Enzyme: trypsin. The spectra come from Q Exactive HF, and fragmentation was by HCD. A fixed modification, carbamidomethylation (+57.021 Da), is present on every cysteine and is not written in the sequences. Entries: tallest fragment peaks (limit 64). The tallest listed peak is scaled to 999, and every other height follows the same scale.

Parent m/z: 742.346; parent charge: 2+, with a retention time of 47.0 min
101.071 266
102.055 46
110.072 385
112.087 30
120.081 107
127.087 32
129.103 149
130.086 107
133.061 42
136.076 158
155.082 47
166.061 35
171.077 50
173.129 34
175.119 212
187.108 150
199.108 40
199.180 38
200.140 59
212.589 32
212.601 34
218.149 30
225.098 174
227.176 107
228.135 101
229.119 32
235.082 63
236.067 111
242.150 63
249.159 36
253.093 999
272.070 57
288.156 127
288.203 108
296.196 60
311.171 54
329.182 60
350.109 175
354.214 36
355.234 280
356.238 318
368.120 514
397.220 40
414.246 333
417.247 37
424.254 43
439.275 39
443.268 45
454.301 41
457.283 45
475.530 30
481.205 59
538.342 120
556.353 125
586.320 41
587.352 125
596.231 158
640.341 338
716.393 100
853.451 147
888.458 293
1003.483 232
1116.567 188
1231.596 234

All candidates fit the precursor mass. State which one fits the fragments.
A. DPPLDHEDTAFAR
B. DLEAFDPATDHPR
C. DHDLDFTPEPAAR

Option C: DHDLDFTPEPAAR. How many b and y ions match? 1 for A, 2 for B and 11 for C.

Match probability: 0.99
Marked peaks: 102.06 is imm(E), 110.07 is imm(H), 112.09 is imm(R-NH3), 120.08 is imm(F), 175.12 is y1, 199.11 is internal TP, 225.10 is a2, 229.12 is internal DL, 235.08 is b2-H2O, 253.09 is b2, 350.11 is b3-H2O, 368.12 is b3, 397.22 is y4-NH3, 414.25 is y4, 481.21 is b4, 596.23 is b5, 640.34 is y6, 888.46 is y8, 1003.48 is y9, 1116.57 is y10, 1231.60 is y11